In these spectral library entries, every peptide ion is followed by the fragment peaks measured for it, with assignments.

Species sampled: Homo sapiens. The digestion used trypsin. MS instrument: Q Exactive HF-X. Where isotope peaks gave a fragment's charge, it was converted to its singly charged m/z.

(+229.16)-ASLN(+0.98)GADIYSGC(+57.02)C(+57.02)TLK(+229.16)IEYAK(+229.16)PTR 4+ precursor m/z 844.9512
133.04 : 76 <imm C(cam)>
136.08 : 624 <imm Y>
159.09 : 59
173.15 : 56
175.12 : 270 <y1+>
201.12 : 70 <int(SL)>
230.17 : 585 <cleaved tag>
244.09 : 109 <int(N(+0.98)GA)>
251.10 : 88 <int(YS)>
273.21 : 71 <a1+>
301.21 : 171 <b1+>
303.22 : 43
306.16 : 157
331.22 : 122
359.12 : 60 <int(N(+0.98)GAD)>
372.71 : 46
373.22 : 140 <y3+>
388.24 : 101 <b2+>
414.29 : 43
459.27 : 479
478.29 : 128
501.32 : 122 <b3+>
586.38 : 43
591.37 : 139
616.35 : 351 <b4+>
653.36 : 43
662.41 : 131
671.35 : 73
673.37 : 283 <b5+>
724.40 : 44
744.41 : 102 <b6+>
775.49 : 107
801.52 : 48 <y5+>
859.44 : 999 <b7+>
964.58 : 177 <y6+>
972.52 : 254 <b8+>
1018.62 : 54
1093.62 : 97 <y7+>
1098.59 : 43
1135.59 : 52 <b9+>
1206.71 : 78 <y8+>
1513.83 : 66
1563.97 : 90 <y9+>
1573.93 : 114
1655.94 : 51
1670.95 : 337
1677.05 : 67 <y10+>
1688.96 : 608
1689.40 : 217
1778.10 : 89 <y11+>
1938.13 : 136 <y12+>
2086.10 : 61
2098.16 : 126 <y13+>
2155.18 : 338 <y14+>
2224.19 : 76 <y15-H2O+>
2242.22 : 677 <y15+>
2248.15 : 65
2361.25 : 46
2387.25 : 60 <y16-H2O+>
2405.28 : 509 <y16+>
2518.36 : 118 <y17+>
2633.39 : 50 <y18+>
3219.67 : 262
3358.78 : 45
Confidence: 99%

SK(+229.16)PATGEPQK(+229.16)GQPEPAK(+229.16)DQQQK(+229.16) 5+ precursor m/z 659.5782
169.10 : 29 <int(PA)>
199.11 : 29 <int(EP-CO)>
226.12 : 36 <int(PQ)>
227.10 : 54 <int(EP)>
230.17 : 229 <cleaved tag>
317.20 : 45
320.70 : 36
334.23 : 32
376.28 : 76 <y1+>
445.30 : 165 <b2+>
504.34 : 53 <y2+>
543.35 : 28 <int(QK(+229.16)G)>
583.38 : 88 <int(PQK(+229.16))>
585.39 : 68 <a4+>
613.39 : 81 <b4+>
632.39 : 34 <y3+>
641.38 : 42 <int(PAK(+229.16)D)>
657.43 : 121
686.44 : 29 <a5+>
696.43 : 93 <b5-H2O+>
714.44 : 36 <b5+>
740.46 : 36
743.42 : 31 <y4-NH3+>
753.45 : 40 <b6-H2O+>
760.45 : 72 <y4+>
768.46 : 129 <int(PQK(+229.16)GQ)>
769.45 : 35
771.46 : 40 <b6+>
854.50 : 28
864.48 : 30
872.51 : 93 <a7+>
875.48 : 31 <y5+>
882.49 : 122 <b7-H2O+>
900.50 : 245 <b7+>
994.55 : 42
1088.63 : 28
1232.74 : 52 <y6+>
1243.71 : 62
1246.71 : 39
1303.78 : 37 <y7+>
1383.80 : 58 <y8-NH3+>
1400.83 : 999 <y8+>
1471.80 : 38
1482.87 : 57 <b10+>
1511.86 : 29 <y9-H2O+>
1529.88 : 58 <y9+>
1538.90 : 52
1556.92 : 86
1590.90 : 29
1626.93 : 476 <y10+>
1639.96 : 68 <a12+>
1649.94 : 61 <b12-H2O+>
1667.95 : 166 <b12+>
1812.00 : 34 <y12+>
1977.05 : 149
2169.26 : 75 <y13+>
2238.25 : 90
2298.33 : 36
2377.35 : 148 <y15-NH3+>
2394.38 : 624 <y15+>
2536.48 : 38
2580.44 : 95 <y17+>
2681.49 : 42 <y18+>
3136.75 : 29
Confidence: 99%

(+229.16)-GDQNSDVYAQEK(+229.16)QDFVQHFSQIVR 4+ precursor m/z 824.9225
101.07 : 95 <imm Q>
110.07 : 241 <imm H>
115.09 : 130
120.08 : 131 <imm F>
133.04 : 240
136.08 : 292 <imm Y>
159.09 : 91
167.08 : 94
171.11 : 103
175.12 : 239 <y1+>
195.11 : 99
226.12 : 161
230.10 : 125
230.17 : 444 <cleaved tag>
238.12 : 80
258.09 : 170
296.16 : 157
359.21 : 145
365.22 : 91
402.22 : 100 <b2+>
416.24 : 248
513.29 : 116
521.27 : 89
530.28 : 100 <b3+>
532.38 : 232
545.28 : 100
598.38 : 142
602.36 : 130 <y5+>
626.37 : 180
644.32 : 98 <b4+>
741.40 : 999
749.43 : 184 <y6+>
846.38 : 456 <b6+>
854.49 : 135
886.49 : 235 <y7+>
911.51 : 292
911.56 : 175
945.45 : 170 <b7+>
982.54 : 175
1014.55 : 107 <y8+>
1149.57 : 128
1180.70 : 586
1366.84 : 112
1383.87 : 190
1438.79 : 114
1496.95 : 132
1666.01 : 83
1683.03 : 541
1692.91 : 118
1798.06 : 294
1913.09 : 247
2024.11 : 129
2037.00 : 151 <b14+>
2041.15 : 102
2120.14 : 94
2155.18 : 138
2155.20 : 158
2189.17 : 81 <y16+>
2315.22 : 149
2443.28 : 101
2581.36 : 243
2806.47 : 161
2849.51 : 95
2877.51 : 258
Confidence: 99%